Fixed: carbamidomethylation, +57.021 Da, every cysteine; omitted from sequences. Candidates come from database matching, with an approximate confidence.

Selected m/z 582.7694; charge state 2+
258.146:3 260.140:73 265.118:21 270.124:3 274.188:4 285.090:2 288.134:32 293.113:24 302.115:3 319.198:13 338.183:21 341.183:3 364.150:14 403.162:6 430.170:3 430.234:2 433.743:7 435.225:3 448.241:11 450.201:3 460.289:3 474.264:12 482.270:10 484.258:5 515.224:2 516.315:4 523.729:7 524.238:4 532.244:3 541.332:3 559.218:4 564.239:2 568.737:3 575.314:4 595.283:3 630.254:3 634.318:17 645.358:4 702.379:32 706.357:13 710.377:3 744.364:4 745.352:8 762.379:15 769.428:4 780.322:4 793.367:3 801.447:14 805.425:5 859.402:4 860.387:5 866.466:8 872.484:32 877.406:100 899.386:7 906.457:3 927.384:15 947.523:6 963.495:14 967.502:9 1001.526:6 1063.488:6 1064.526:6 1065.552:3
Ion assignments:
y3 +ATK 319.198
y4 +E 448.241
y5 +W 634.318
y6 +Q 762.379
y7 +D 877.406
y8 +W 1063.488
y8++ 532.244
b2 +TW 288.134
b3 +D 403.162
y4-H2O 430.234
y6-H2O 744.364
y6-NH3 745.352
y7-H2O 859.402
y7-NH3 860.387
y8-NH3++ 523.729
b2-H2O 270.124
a2 260.140
int WD 302.115
int WDQ 430.170
int QWEA 515.224
int DQWE 559.218
Assignment: TWDQWEATK
ID confidence: 99%
PTMs: none
Theoretical neutral mass: 1163.5247 Da
Explained intensity: 48%
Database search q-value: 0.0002
Protein match: Isocitrate dehydrogenase [NADP] (icd, Q1D6J3)
Observed mass: 1163.524 Da
Peptide ends: one end was not made by the enzyme
Residues whose order the peaks leave open: A7-K9

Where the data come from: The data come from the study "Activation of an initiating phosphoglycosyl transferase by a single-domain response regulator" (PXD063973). Origin (species): Myxococcus xanthus DK 1622. The sample: strain: DK1622 background; material: cells. Proteins were proteolysed with trypsin. Instrument = Orbitrap Exploris 480; fragmentation = HCD.